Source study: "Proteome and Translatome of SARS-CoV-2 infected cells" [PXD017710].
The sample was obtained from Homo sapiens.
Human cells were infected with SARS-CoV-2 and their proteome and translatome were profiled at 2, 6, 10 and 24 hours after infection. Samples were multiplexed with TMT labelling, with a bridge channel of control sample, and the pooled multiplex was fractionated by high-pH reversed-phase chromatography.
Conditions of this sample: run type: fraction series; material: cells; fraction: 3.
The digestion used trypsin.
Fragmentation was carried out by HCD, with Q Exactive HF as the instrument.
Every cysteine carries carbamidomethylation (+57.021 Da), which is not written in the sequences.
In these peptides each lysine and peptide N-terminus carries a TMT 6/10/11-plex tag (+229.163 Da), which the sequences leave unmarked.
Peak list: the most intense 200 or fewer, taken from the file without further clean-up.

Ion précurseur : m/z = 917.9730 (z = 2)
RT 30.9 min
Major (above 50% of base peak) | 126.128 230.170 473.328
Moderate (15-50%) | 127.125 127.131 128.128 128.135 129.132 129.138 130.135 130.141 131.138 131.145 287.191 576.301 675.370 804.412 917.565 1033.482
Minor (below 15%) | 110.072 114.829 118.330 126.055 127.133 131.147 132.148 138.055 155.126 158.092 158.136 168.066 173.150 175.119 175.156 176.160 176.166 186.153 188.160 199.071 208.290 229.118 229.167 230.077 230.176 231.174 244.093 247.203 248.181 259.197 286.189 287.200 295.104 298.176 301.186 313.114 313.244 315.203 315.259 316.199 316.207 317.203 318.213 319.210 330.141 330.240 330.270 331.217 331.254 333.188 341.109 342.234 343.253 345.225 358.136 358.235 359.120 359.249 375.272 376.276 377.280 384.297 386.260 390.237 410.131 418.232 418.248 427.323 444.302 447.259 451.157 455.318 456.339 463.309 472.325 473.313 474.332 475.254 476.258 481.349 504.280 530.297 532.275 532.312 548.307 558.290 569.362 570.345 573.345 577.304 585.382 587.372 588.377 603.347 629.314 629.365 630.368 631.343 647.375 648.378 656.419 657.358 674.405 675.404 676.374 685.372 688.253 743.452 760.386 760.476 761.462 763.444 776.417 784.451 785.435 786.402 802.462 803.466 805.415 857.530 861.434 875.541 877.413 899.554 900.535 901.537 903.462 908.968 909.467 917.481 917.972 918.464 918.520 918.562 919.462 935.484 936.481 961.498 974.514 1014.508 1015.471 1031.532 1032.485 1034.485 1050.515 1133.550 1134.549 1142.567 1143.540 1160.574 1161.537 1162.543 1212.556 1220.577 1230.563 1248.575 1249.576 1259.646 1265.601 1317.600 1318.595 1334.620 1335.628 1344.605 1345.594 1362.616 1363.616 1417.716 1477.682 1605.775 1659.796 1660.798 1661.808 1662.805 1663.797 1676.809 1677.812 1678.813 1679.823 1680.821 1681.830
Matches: {"GMGTVEGGDQSNPK": "99%"}
Elemental formula: C70[13C]8H129N19[15N]2O27S | Monoisotopic mass: 1833.9297 Da | Explained intensity: 81% | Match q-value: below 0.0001 | Protein match: Treacle protein (TCOF1, Q13428) | Position in protein: 1424-1437 | Taxon: Homo sapiens
Assigned peaks: 126.13 (tag reporter), 127.13 (tag reporter), 127.13 (tag reporter), 127.13 (tag reporter), 128.13 (tag reporter), 128.14 (tag reporter), 129.13 (tag reporter), 129.14 (tag reporter), 130.14 (tag reporter), 130.14 (tag reporter), 131.14 (tag reporter), 131.15 (tag reporter), 131.15 (tag reporter), 132.15 (tag reporter isotope), 229.12 (internal VE), 230.08 (internal GGD), 230.17 (cleaved tag), 231.17 (cleaved tag isotope), 244.09 (internal DQ), 259.20 (a1+), 287.19 (b1+), 330.14 (internal QSN), 358.14 (internal GGDQ), 359.12 (internal EGGD), 359.25 (y1-NH3+), 376.28 (y1+), 377.28 (y1+ isotope), 390.24 (a2+), 418.23 (b2+), 447.26 (a3+), 455.32 (y2-H2O+), 473.33 (y2+), 474.33 (y2+ isotope), 475.25 (b3+), 476.26 (b3+ isotope), 548.31 (a4+), 558.29 (b4-H2O+), 569.36 (y3-H2O+), 570.35 (y3-NH3+), 576.30 (b4+), 577.30 (b4+ isotope), 587.37 (y3+), 588.38 (y3+ isotope), 647.38 (a5+), 648.38 (a5+ isotope), 657.36 (b5-H2O+), 674.41 (y4+), 675.37 (b5+), 675.40 (y4+ isotope), 676.37 (b5+ isotope), 776.42 (a6+), 784.45 (y5-H2O+), 785.44 (y5-NH3+), 786.40 (b6-H2O+), 802.46 (y5+), 803.47 (y5+ isotope), 804.41 (b6+), 805.42 (b6+ isotope), 861.43 (b7+), 908.97 (prec-H2O++), 909.47 (prec-H2O++ isotope), 917.97 (prec++), 974.51 (y7+), 1014.51 (y8-NH3+), 1015.47 (b9-H2O+), 1031.53 (y8+), 1033.48 (b9+), 1034.49 (b9+ isotope), 1133.55 (a10+), 1134.55 (a10+ isotope), 1142.57 (y9-H2O+), 1143.54 (b10-H2O+), 1160.57 (y9+), 1161.54 (b10+), 1162.54 (b10+ isotope), 1220.58 (a11+), 1230.56 (b11-H2O+), 1248.58 (b11+), 1249.58 (b11+ isotope), 1259.65 (y10+), 1334.62 (a12+), 1335.63 (a12+ isotope), 1344.61 (b12-H2O+), 1345.59 (b12-NH3+), 1362.62 (b12+), 1363.62 (b12+ isotope), 1417.72 (y12+)